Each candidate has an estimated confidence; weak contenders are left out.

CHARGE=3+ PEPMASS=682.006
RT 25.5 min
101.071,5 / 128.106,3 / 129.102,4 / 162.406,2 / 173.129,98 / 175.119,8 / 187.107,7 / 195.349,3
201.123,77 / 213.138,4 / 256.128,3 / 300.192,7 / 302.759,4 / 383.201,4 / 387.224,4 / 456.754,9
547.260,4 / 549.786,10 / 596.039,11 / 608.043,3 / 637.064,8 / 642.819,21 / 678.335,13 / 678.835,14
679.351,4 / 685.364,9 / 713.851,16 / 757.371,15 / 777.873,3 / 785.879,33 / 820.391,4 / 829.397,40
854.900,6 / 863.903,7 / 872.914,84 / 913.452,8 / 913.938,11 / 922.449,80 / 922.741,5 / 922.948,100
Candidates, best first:
1. TVVSSGSAAGEGEARPSTPQR (confidence 99%)
Modified residues: none | Chemical formula: C82H138N28O33 | Theoretical neutral mass: 2042.9981 Da | Backbone bonds with an ion: 12 of 20 | Source protein: XK-related protein 4 (Xkr4, Q5GH59) | Organism: Rattus norvegicus | Order taken from the database: T1-V2, G10-E11, G12-E13, A14-R15, P16-Q20
Fragment assignments: 175.12 (y(1)) | 685.36 (y(6)) | 456.75 (y(8)^2) | 549.79 (y(10)^2) | 642.82 (y(12)^2) | 678.34 (y(13)^2) | 713.85 (y(14)^2) | 757.37 (y(15)^2) | 785.88 (y(16)^2) | 829.40 (y(17)^2) | 872.91 (y(18)^2) | 922.45 (y(19)^2) | 201.12 (b(2)) | 300.19 (b(3)) | 387.22 (b(4)) | 383.20 (y(3)-NH3) | 820.39 (y(17)-H2O^2) | 863.90 (y(18)-H2O^2) | 913.94 (y(19)-NH3^2) | 173.13 (a(2)) | 187.11 (int(VS)) | 101.07 (imm(Q)) | 678.84 (y(13)^2 isotope) | 922.95 (y(19)^2 isotope)

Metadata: The study covers Mus musculus and Rattus norvegicus. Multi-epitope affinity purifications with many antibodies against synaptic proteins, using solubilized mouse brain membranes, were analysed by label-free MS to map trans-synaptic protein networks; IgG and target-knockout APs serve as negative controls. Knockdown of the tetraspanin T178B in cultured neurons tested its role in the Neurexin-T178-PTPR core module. Protein digestion was performed with trypsin.